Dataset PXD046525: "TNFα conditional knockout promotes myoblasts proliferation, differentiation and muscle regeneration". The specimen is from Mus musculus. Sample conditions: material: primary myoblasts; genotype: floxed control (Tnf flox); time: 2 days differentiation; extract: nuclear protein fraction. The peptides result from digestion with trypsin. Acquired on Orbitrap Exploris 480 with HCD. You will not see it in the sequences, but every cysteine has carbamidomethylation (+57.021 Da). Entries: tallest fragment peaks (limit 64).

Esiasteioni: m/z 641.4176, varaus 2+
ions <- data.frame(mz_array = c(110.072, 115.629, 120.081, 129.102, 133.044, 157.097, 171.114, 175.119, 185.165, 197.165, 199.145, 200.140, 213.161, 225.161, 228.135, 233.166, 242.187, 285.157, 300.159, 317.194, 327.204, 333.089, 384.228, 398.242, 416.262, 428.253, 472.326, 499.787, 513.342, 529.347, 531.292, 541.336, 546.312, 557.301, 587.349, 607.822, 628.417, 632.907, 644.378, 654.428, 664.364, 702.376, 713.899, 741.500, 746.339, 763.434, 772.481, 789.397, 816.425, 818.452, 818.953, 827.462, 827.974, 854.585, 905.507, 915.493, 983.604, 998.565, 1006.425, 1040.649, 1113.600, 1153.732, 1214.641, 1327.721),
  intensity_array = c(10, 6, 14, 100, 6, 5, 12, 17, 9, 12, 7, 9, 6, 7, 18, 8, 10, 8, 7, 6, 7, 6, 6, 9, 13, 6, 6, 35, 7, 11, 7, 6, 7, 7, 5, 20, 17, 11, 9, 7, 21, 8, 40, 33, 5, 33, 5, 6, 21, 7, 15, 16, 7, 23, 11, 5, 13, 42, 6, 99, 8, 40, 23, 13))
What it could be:
1) KIGEILVLVAAR (99%)
Molecular formula: C59H108N16O15
Calculated mass: 1280.8180 Da
Cleavages seen: 9 of 11
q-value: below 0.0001
Protein match: Pre-mRNA-processing factor 6 (Prpf6, Q91YR7)
Residues: 925-936
Protein's organism: Mus musculus
Precursor neutral mass: 1280.821 Da
Peak assignments: y1 175.119; b2-NH3 225.161; b2 242.187; y3 317.194; y4 416.262; b4 428.253; a5 513.342; y5 529.347; b5 541.336; y6 628.417; p-NH3^2 632.907; y7 741.500; y8 854.585; y10 1040.649; y11 1153.732
Likely co-fragmented peptide: LGVQVVITDPEKLDQIR [z=3] - b2 171.114; b4 398.242; y4 531.292; y5 644.378; y8 998.565; y9 1113.600; y10 1214.641; y11 1327.721